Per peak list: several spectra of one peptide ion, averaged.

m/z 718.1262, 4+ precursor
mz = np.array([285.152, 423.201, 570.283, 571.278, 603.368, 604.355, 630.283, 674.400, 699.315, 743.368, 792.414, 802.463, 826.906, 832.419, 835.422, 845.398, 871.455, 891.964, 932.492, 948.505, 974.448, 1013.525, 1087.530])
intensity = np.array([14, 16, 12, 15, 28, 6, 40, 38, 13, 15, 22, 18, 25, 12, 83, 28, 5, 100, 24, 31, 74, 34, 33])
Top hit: DTKPQFQEIISSSKTFTEQAETLLK
Match probability: 90%
Mods: none
Calculated mass: 2868.4757 Da
Species: Zea mays
Assigned peaks:
423.201 → b7^2
570.283 → b5
603.368 → y5
630.283 → int(PQFQE)
674.400 → y6
743.368 → int(PQFQEI)
802.463 → y7
826.906 → y15-NH3^2
835.422 → y15^2
845.398 → b7
891.964 → y16^2
948.505 → y17^2
974.448 → b8
1087.530 → b9

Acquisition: Sample origin: Zea mays. How were the ions fragmented? By CID.